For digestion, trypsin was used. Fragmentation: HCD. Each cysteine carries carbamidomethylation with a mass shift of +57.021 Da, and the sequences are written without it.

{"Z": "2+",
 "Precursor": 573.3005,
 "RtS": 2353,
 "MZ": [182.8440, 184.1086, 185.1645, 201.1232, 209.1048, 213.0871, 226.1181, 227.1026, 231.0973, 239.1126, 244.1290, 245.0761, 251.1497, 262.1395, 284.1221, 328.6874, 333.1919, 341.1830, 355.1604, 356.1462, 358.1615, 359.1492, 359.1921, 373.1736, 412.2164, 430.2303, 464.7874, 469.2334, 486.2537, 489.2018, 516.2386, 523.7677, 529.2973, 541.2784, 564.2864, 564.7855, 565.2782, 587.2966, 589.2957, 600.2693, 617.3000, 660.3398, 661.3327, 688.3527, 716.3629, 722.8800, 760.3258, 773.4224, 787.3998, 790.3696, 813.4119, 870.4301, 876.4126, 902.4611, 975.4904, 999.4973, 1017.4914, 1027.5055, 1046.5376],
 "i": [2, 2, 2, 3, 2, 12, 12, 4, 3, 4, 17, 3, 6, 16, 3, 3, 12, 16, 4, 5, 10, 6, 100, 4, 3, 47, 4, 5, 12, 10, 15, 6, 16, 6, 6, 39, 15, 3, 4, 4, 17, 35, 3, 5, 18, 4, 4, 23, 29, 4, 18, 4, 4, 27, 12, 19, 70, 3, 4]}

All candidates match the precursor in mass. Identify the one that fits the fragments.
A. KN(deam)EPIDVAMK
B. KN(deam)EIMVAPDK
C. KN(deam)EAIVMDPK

Answer: B

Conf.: secure
Peak labels:
| m/z | ion |
|---|---|
| 213.0871 | PD internal |
| 226.1181 | b2-H2O+ |
| 227.1026 | b2-NH3+ |
| 244.1290 | b2+ |
| 245.0761 | N(deam)E internal |
| 262.1395 | y2+ |
| 284.1221 | APD internal |
| 341.1830 | y3-H2O+ |
| 355.1604 | b3-H2O+ |
| 356.1462 | b3-NH3+ |
| 358.1615 | N(deam)EI internal |
| 359.1921 | y3+ |
| 373.1736 | b3+ |
| 412.2164 | y4-H2O+ |
| 430.2303 | y4+ |
| 469.2334 | b4-NH3+ |
| 486.2537 | b4+ |
| 489.2018 | N(deam)EIM internal |
| 529.2973 | y5+ |
| 564.2864 | precursor-H2O++ |
| 564.7855 | precursor-NH3++ |
| 600.2693 | b5-NH3+ |
| 617.3000 | b5+ |
| 660.3398 | y6+ |
| 716.3629 | b6+ |
| 773.4224 | y7+ |
| 787.3998 | b7+ |
| 902.4611 | y8+ |
| 1017.4914 | y9+ |